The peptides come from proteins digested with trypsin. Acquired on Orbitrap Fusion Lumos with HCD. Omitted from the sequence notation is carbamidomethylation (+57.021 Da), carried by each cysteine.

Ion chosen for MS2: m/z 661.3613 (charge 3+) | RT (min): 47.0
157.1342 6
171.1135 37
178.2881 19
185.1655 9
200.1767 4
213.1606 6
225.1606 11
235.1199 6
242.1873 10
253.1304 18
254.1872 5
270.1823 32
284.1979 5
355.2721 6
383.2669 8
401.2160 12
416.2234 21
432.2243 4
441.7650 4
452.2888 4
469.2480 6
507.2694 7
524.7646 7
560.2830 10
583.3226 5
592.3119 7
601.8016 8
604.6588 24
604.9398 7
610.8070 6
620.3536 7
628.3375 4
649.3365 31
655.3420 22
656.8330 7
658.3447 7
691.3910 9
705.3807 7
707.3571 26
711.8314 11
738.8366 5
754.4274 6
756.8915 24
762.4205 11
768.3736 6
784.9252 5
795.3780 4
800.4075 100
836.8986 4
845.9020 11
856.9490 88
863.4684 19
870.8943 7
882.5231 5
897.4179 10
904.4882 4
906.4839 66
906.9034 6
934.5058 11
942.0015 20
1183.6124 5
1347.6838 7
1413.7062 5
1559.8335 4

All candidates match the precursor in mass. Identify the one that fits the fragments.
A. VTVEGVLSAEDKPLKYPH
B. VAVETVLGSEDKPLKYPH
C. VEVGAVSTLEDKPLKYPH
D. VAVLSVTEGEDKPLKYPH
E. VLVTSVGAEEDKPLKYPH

D; VAVLSVTEGEDKPLKYPH.

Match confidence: 99%
Peak identities: 800.4075 [y14(2+)] | 856.9490 [y15(2+)] | 906.4839 [y16(2+)] | 171.1135 [b2] | 270.1823 [b3] | 707.3571 [y12(2+)] | 756.8915 [y13(2+)] | 604.6588 [y16(3+)] | 942.0015 [y17(2+)] | 253.1304 [y2] | 242.1873 [a3] | 185.1655 [int(VL-CO)] | 383.2669 [b4] | 592.3119 [y10(2+)] | 656.8330 [y11(2+)] | 235.1199 [y2-H2O] | 355.2721 [a4] | 754.4274 [y6] | 213.1606 [int(VL)] | 1183.6124 [y10] | 284.1979 [int(AVL)] | 882.5231 [y7] | 1413.7062 [y12] | 628.3375 [y17(3+)] | 452.2888 [b5-H2O] | 441.7650 [y7(2+)]